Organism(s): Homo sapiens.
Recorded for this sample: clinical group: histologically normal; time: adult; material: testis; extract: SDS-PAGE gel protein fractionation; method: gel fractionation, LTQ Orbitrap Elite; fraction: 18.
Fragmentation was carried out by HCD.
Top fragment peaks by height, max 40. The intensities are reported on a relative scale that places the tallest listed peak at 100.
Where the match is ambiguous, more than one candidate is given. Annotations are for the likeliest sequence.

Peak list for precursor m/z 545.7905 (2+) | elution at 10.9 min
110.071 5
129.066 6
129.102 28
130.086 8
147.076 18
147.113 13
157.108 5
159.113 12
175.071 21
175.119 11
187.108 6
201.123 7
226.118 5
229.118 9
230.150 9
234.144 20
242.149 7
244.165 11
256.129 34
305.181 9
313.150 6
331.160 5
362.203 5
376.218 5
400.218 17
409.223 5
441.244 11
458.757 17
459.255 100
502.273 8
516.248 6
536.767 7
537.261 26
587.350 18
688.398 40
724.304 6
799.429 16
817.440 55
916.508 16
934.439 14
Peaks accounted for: {"y1": 147.113, "y2": 234.144, "y3": 305.181, "y4": 362.203, "y5": 459.255, "y6": 587.350, "y7": 688.398, "y8": 817.440, "y8^2": 409.223, "y9": 916.508, "y9^2": 458.757, "y10^2": 502.273, "b2": 175.071, "y1-H2O": 129.102, "y1-NH3": 130.086, "y5-H2O": 441.244, "y8-H2O": 799.429, "y8-H2O^2": 400.218, "b3-H2O": 256.129, "a2": 147.076, "GA internal": 129.066, "SV-CO internal": 159.113, "SV internal": 187.108, "VE-CO internal": 201.123, "PGA internal": 226.118, "VE internal": 229.118, "TK internal": 230.150, "PGAS internal": 313.150}
Top candidate: SSVETKPGASK
Reliability: confident
Chemical formula: C45H79N13O18
Calculated monoisotopic mass: 1089.5666 Da
Error: -0.1 ppm
Source protein: Histone H1.1 (H1-1, Q02539)
Location: 115-125
Precursor neutral mass: 1089.566 Da